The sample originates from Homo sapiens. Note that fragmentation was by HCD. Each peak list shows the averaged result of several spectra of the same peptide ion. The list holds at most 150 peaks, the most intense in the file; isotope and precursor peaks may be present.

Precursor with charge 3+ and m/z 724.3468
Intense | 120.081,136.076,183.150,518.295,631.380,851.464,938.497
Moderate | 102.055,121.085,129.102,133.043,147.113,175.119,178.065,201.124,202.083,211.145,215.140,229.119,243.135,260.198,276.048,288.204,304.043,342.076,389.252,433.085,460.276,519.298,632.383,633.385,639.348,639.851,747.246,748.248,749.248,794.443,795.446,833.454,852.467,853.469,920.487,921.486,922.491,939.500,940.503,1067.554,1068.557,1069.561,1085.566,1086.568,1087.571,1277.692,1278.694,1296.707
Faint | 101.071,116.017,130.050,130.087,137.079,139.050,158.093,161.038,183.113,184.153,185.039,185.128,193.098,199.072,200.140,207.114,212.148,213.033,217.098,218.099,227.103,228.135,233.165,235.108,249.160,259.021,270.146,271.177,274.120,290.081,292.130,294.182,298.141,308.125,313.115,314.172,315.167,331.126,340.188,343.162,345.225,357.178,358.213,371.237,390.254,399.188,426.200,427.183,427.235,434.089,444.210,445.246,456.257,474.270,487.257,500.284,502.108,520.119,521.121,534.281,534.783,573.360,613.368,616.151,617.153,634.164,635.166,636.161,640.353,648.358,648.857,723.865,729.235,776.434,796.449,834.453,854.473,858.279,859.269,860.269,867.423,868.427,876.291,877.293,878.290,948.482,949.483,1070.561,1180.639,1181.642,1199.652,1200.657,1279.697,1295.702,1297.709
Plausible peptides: {"C[Carbamidomethyl]C[Carbamidomethyl]QSNLEPLFAGYIETLR": "probable"}
Formula: C94H147N25O30S2
Calculated mass: 2170.0187 Da
Share of listed intensity explained: 39%
Residues whose order the peaks leave open: C1-A11
Marked peaks:
m/z 101.071: imm. Q
m/z 102.055: imm. E
m/z 120.081: imm. F
m/z 121.085: imm. F+i
m/z 133.043: a(1)
m/z 136.076: imm. Y
m/z 137.079: imm. Y+i
m/z 158.093: y(1)-17
m/z 175.119: y(1)
m/z 271.177: y(2)-17
m/z 288.204: y(2)
m/z 292.130: internal-AGY
m/z 315.167: internal-SNL
m/z 340.188: internal-LEP
m/z 357.178: internal-NLE
m/z 358.213: internal-PLF
m/z 371.237: y(3)-18
m/z 389.252: y(3)
m/z 390.254: y(3)+i
m/z 444.210: internal-SNLE
m/z 487.257: internal-EPLF
m/z 500.284: y(4)-18
m/z 518.295: y(4)
m/z 519.298: y(4)+i
m/z 613.368: y(5)-18
m/z 631.380: y(5)
m/z 632.383: y(5)+i
m/z 633.385: y(5)+2i
m/z 776.434: y(6)-18
m/z 794.443: y(6)
m/z 795.446: y(6)+i
m/z 796.449: y(6)+2i
m/z 833.454: y(7)-18
m/z 834.453: y(7)-18+i
m/z 851.464: y(7)
m/z 852.467: y(7)+i
m/z 853.469: y(7)+2i
m/z 854.473: y(7)+3i